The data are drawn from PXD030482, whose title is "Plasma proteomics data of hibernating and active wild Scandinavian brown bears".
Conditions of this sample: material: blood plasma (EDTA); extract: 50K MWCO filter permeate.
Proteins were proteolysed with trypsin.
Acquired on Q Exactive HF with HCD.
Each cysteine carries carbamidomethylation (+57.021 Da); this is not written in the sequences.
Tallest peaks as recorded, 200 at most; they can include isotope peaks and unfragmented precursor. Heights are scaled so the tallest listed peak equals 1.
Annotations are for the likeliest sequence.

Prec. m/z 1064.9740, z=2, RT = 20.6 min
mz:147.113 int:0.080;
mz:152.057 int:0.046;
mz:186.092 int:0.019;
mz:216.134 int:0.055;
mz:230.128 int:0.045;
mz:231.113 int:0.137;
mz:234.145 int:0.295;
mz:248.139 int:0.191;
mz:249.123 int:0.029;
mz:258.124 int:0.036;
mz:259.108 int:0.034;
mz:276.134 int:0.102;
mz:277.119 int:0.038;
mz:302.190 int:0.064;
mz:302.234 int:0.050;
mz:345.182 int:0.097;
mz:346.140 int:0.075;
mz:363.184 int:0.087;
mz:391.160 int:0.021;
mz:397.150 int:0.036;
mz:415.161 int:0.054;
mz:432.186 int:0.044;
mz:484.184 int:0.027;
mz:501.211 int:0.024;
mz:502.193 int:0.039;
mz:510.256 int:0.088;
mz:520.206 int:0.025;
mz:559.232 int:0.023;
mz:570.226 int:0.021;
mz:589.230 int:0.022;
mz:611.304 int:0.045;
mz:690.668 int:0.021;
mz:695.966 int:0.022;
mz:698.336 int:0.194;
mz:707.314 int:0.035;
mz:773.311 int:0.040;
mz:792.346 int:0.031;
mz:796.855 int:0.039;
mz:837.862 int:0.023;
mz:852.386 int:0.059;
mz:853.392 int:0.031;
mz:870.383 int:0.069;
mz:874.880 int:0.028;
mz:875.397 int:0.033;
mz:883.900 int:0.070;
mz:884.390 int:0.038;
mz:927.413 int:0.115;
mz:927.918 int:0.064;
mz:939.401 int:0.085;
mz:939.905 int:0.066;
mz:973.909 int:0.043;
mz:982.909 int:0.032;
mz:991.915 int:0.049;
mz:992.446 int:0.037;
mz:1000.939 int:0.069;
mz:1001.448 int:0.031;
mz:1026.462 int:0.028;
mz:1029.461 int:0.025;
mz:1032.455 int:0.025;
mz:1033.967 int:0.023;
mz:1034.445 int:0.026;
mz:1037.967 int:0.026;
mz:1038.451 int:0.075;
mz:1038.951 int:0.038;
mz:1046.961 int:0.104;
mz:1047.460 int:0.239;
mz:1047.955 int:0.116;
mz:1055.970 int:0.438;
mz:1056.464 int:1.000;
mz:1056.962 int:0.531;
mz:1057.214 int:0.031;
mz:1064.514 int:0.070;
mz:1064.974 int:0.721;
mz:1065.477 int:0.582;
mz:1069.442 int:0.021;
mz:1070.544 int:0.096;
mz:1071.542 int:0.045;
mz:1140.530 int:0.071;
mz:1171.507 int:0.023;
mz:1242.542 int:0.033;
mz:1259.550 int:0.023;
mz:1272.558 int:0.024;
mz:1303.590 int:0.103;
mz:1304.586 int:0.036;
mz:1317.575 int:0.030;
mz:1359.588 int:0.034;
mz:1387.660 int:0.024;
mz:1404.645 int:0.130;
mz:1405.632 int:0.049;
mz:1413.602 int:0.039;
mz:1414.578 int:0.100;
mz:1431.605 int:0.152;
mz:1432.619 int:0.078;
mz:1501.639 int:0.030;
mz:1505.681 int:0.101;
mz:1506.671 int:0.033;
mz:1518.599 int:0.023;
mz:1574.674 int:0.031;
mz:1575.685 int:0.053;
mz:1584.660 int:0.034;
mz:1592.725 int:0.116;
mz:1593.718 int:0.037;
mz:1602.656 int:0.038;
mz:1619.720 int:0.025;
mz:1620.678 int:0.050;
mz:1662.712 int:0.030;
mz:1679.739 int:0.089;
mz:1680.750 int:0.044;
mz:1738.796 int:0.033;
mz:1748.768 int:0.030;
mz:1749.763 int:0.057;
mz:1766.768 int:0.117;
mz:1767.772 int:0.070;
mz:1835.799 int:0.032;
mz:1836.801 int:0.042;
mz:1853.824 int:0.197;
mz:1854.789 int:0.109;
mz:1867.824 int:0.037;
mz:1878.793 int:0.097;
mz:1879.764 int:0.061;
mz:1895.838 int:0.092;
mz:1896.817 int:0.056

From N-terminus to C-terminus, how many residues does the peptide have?
A total of 19 residues.

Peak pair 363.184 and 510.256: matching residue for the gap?
A gap of 147.072 fits phenylalanine (F), residue mass 147.068.

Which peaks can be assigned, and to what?
  147.113 y1
  216.134 y2-H2O
  231.113 int. TF-H2O
  234.145 y2
  248.139 a2
  249.123 int. TF
  258.124 b2-H2O
  259.108 b2-NH3
  276.134 b2
  277.119 int. FE
  345.182 y3-H2O
  346.140 b3-NH3
  363.184 y3
  432.186 b4-H2O
  510.256 y4
  520.206 b5-NH3
  611.304 y5
  698.336 y6
  707.314 b13-H2O 2+
  796.855 y14 2+
  852.386 y8-H2O
  853.392 y8-H2O iso1
  870.383 y8
  874.880 b16-H2O 2+
  875.397 y16-NH3 2+
  883.900 b16 2+
  927.413 y17 2+
  927.918 y17 2+ iso1
  939.401 b17-H2O 2+
  939.905 b17-H2O 2+ iso1
  982.909 b18-H2O 2+
  991.915 b18 2+
  992.446 y18-NH3 2+
  1000.939 y18 2+
  1001.448 y18 2+ iso1
  1055.970 prec-H2O 2+
  1056.464 prec-NH3 2+
  1056.962 prec-NH3 2+ iso1
  1064.974 prec 2+
  1065.477 prec 2+ iso1
  1140.530 y10
  1242.542 b11-NH3
  1259.550 b11
  1303.590 y11
  1304.586 y11 iso1
  1404.645 y12
  1413.602 b13-H2O
  1414.578 b13-NH3
  1431.605 b13
  1432.619 b13 iso1
  1501.639 b14-NH3
  1505.681 y13
  1575.685 y14-NH3
  1592.725 y14
  1593.718 y14 iso1
  1602.656 b15-NH3
  1619.720 b15
  1662.712 y15-NH3
  1679.739 y15
  1680.750 y15 iso1
  1748.768 b16-H2O
  1749.763 b16-NH3
  1766.768 b16
  1767.772 b16 iso1
  1835.799 y17-H2O
  1836.801 y17-NH3
  1853.824 y17
  1878.793 b17-NH3
  1895.838 b17

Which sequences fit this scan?
QFSSSSTTYNRGDSTFESK
Estimated confidence: almost certain

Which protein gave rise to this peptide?
Fibrinogen alpha chain (A0A452RFM8, Ursus americanus), residues 770 to 788; the same sequence is also encoded elsewhere (other genes: 2).

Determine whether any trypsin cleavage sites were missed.
1 missed, following R11.